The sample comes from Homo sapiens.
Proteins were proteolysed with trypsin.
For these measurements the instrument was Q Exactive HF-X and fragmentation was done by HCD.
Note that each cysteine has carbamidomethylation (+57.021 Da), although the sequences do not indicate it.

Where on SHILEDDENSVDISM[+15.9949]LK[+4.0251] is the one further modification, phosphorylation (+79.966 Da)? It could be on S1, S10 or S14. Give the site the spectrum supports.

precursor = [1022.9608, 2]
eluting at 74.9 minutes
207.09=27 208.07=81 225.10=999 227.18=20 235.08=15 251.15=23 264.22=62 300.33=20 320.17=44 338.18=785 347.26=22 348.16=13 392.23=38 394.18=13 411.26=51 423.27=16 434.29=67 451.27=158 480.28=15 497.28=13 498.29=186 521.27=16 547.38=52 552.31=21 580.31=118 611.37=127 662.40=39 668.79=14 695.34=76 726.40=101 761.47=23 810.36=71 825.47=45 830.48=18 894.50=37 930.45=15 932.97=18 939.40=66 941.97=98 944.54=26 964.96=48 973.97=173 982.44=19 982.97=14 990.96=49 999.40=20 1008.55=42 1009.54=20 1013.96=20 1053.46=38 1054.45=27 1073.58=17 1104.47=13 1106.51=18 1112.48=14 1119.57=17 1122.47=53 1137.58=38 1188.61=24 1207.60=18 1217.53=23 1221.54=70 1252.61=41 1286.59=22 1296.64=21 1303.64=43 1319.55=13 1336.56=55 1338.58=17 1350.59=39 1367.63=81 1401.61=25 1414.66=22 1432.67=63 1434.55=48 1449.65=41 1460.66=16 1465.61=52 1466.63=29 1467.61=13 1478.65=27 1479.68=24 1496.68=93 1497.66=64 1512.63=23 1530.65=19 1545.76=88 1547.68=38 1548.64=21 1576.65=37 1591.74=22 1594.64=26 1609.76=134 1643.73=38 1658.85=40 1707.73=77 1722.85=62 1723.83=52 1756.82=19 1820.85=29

When tested against y4 at 498.29, y5 at 611.37 and y6 at 726.40, the placement at S10 holds and the placement at S14 does not. Judged by b2 at 225.10, b3 at 338.18 and b4 at 451.27, the fit is to S10 and not to S1. The position is S10, as in SHILEDDENS[+79.9663]VDISM[+15.9949]LK[+4.0251].

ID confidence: 0.99
Peak labels:
207.09: b2-H2O
225.10: b2
227.18: internal IL
235.08: internal SM[+15.9949]
251.15: internal HI
264.22: y2
320.17: b3-H2O
338.18: b3
347.26: y3-CH4SO
348.16: internal ISM[+15.9949]
411.26: y3
423.27: a4
434.29: y4-CH4SO
451.27: b4
480.28: y4-H2O
498.29: y4
547.38: y5-CH4SO
552.31: a5
580.31: b5
611.37: y5
662.40: y6-CH4SO
668.79: b12-H3PO4²⁺
695.34: b6
726.40: y6
761.47: y7-CH4SO
810.36: b7
825.47: y7
894.50: y8-H3PO4
930.45: y16-H3PO4²⁺
939.40: b8
973.97: p-H3PO4²⁺
990.96: p-CH4SO²⁺
1013.96: p-H2O²⁺
1053.46: b9
1106.51: y9
1122.47: b10-H3PO4
1137.58: y10-H3PO4
1221.54: b11-H3PO4
1252.61: y11-H3PO4
1336.56: b12-H3PO4
1350.59: y11
1367.63: y12-H3PO4
1401.61: y12-CH4SO
1434.55: b12
1449.65: b13-H3PO4
1465.61: y12
1496.68: y13-H3PO4
1530.65: y13-CH4SO
1576.65: y13-H2O
1594.64: y13
1609.76: y14-H3PO4
1643.73: y14-CH4SO
1707.73: y14
1722.85: y15-H3PO4
1756.82: y15-CH4SO